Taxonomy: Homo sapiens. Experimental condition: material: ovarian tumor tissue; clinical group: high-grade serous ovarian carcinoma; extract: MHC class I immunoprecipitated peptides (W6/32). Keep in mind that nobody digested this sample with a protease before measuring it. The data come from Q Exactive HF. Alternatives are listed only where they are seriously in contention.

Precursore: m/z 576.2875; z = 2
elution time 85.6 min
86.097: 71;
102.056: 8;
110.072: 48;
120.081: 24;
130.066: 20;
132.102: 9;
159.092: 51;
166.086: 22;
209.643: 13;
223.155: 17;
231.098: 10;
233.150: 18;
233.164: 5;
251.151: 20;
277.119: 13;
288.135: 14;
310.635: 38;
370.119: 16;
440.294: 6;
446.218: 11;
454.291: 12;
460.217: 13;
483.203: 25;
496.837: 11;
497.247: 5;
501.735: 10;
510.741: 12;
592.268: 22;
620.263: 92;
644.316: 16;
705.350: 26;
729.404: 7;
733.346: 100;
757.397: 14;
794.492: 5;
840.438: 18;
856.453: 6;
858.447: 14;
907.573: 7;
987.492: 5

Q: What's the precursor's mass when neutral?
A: 1150.560 Da, obtained as 2 × (m/z − 1.00728).

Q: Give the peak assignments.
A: 86.097 immonium L/I, 102.056 immonium E, 110.072 immonium H, 132.102 y1+, 159.092 immonium W, 223.155 a2+, 233.150 y2+, 251.151 b2+, 288.135 WT internal, 310.635 b5++, 370.119 CEH internal, 460.217 b7++, 483.203 b4+, 501.735 b8-H2O++, 510.741 b8++, 592.268 a5+, 620.263 b5+, 705.350 a6+, 733.346 b6+

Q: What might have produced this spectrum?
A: HLCEHIWTL
ID confidence: very strong, 99%

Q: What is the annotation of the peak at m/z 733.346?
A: For m/z 733.346, the assignment is b6+: the first 6 residues (HLCEHI), charge 1+.